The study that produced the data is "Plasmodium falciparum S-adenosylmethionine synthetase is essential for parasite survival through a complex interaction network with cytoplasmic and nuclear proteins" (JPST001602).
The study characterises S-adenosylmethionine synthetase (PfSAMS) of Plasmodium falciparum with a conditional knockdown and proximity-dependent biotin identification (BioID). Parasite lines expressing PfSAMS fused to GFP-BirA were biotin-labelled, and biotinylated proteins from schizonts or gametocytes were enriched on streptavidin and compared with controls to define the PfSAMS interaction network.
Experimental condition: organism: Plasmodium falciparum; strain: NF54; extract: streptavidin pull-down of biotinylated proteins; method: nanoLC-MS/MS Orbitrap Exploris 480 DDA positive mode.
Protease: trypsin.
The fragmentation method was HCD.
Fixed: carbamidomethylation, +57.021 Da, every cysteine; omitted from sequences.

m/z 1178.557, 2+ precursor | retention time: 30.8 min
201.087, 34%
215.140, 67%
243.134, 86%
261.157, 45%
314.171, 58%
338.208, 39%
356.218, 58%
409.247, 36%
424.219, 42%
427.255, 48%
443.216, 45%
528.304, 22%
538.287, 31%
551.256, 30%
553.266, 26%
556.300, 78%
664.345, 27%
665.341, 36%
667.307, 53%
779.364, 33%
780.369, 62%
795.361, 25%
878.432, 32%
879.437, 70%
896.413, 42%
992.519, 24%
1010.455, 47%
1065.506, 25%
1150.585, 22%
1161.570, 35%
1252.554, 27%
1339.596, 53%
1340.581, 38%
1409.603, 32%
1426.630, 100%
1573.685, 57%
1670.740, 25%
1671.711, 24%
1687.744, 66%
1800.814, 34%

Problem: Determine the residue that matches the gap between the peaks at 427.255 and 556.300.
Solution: Peak-to-peak difference 129.045; matches glutamate (E), residue mass 129.043.

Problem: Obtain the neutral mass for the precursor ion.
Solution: 2355.099 Da, found by subtracting 1.00728 from the m/z and multiplying the difference by 2.

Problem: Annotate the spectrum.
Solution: 201.087 is int AE; 215.140 is a2; 243.134 is b2; 261.157 is y2; 314.171 is int IAE; 338.208 is b3-H2O; 356.218 is b3; 409.247 is b4-H2O; 424.219 is y3; 427.255 is b4; 528.304 is a5; 538.287 is b5-H2O; 553.266 is y4; 556.300 is b5; 667.307 is y5; 795.361 is y6; 896.413 is y7; 1010.455 is y8; 1252.554 is y10; 1339.596 is y11; 1409.603 is y12-NH3; 1426.630 is y12; 1573.685 is y13; 1687.744 is y14; 1800.814 is y15

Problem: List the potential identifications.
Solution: EIIAELNFSSNQNTQNEYNK 99%

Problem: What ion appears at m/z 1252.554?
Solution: What appears at m/z 1252.554 is y10, namely the last 10 residues (NQNTQNEYNK), charge 1+.